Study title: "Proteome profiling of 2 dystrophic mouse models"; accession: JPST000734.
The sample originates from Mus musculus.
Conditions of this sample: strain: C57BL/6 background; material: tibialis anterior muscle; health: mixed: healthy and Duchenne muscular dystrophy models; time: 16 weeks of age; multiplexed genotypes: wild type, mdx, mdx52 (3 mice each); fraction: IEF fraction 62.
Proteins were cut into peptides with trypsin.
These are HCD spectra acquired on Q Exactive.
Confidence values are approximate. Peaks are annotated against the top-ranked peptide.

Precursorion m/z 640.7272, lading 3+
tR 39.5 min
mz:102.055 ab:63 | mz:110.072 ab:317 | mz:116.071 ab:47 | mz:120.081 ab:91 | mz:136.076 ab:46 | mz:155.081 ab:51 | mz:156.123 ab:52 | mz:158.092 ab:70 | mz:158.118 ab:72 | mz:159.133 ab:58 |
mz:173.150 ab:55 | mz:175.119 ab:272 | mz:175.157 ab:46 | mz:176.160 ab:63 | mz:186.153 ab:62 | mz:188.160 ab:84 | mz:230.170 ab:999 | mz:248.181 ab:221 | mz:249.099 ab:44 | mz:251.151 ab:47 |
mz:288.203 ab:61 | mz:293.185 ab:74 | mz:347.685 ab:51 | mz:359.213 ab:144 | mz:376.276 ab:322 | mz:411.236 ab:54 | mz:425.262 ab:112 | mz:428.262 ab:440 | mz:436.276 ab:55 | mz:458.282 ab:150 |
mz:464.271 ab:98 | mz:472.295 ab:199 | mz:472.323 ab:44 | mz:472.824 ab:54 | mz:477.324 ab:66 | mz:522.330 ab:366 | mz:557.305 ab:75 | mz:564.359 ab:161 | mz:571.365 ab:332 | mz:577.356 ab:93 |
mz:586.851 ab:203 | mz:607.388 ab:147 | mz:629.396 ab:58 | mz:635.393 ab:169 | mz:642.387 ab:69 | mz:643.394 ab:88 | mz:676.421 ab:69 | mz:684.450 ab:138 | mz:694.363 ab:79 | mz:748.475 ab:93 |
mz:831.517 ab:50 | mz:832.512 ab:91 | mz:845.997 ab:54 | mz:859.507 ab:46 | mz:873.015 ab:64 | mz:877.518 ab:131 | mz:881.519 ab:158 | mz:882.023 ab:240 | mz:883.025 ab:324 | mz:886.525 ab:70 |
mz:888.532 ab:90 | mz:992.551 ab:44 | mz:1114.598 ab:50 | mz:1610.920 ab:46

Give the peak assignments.
y1 376.276; y2 477.324; y3 564.359; y4 635.393; y5 748.475; y6 877.518; y7 992.551; b1 458.282; b2 571.365; b4++ 522.330; b5++ 586.851; b6++ 643.394; y6-H2O 859.507; E immonium 102.055; intact tag 230.170

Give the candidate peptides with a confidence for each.
[TMT6plex]-K[Succinyl]LK[TMT6plex]DELASTK[TMT6plex]
Assignment confidence: 90%

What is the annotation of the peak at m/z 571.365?
m/z 571.365 is due to b2, that is, the first 2 residues (KL), charge 1+.